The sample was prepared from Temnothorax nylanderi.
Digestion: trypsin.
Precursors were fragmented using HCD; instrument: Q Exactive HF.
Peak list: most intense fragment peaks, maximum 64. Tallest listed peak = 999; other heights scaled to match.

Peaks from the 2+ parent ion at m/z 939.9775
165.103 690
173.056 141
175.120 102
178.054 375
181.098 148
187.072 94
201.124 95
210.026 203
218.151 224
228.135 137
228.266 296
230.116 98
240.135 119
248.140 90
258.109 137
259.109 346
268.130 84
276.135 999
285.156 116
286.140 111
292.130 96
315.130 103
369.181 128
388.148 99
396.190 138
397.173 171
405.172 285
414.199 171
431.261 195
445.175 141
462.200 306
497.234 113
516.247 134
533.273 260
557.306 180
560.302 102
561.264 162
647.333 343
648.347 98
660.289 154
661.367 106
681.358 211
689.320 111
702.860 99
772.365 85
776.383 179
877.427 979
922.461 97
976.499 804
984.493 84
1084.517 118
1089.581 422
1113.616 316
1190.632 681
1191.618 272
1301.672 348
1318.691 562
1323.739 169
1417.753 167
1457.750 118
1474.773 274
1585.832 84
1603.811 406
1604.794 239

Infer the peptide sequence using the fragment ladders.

The precursor ion (m/z 939.9775, charge 2+) has a neutral mass of 1877.940 Da.

y series from the C-terminal end, starting value H2O + H+ (19.018):
y2 218.151: +199.133 = a gap, perhaps A + K
y4 431.261: +213.110 = a gap, perhaps G + R, or N + V
y5 560.302: +129.041 = E
y6 647.333: +87.031 = S
y7 776.383: +129.050 = E
y8 877.427: +101.044 = T
y9 976.499: +99.072 = V
y10 1089.581: +113.082 = L/I
y11 1190.632: +101.051 = T
y12 1318.691: +128.059 = Q
y13 1417.753: +99.062 = V
y14 1474.773: +57.020 = G
y15 1603.811: +129.038 = E
From the last y ion to the intact peptide (MH+): 275.14 = a gap, perhaps F + Q, or K + M(+15.99)

The b series is read from the N-terminus and starts from a proton (1.007):
b2 276.135: +275.128 = a gap, perhaps F + Q, or K + M(+15.99)
b3 405.172: +129.037 = E
b4 462.200: +57.028 = G
b5 561.264: +99.064 = V
b6 689.320: +128.056 = Q

Reading, N- to C-terminus: [275.128]EGVQTLVTESE[213.110][199.133] (unresolved stretches are given as masses). Mass does not tell L from I, so L stands for either.

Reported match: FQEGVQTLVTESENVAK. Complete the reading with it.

- FQ: calculated 275.127, observed 275.128
- NV: calculated 213.111, observed 213.110
- AK: calculated 199.132, observed 199.133
The peptide's calculated mass is 1877.937 Da.

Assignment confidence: confident
Fragment annotation: 187.072 is int. EG, 201.124 is y2-NH3, 218.151 is y2, 228.135 is int. VQ, 248.140 is a2, 258.109 is int. QE, 259.109 is b2-NH3, 268.130 is int. EGV-H2O, 276.135 is b2, 285.156 is int. GVQ, 286.140 is int. EGV, 315.130 is int. QEG, 388.148 is b3-NH3, 405.172 is b3, 414.199 is int. QEGV, 431.261 is y4, 445.175 is b4-NH3, 462.200 is b4, 533.273 is a5, 560.302 is y5, 561.264 is b5, 647.333 is y6, 689.320 is b6, 772.365 is b7-H2O, 776.383 is y7, 877.427 is y8, 976.499 is y9, 1089.581 is y10, 1190.632 is y11, 1301.672 is y12-NH3, 1318.691 is y12, 1417.753 is y13, 1457.750 is y14-NH3, 1474.773 is y14, 1585.832 is y15-H2O, 1603.811 is y15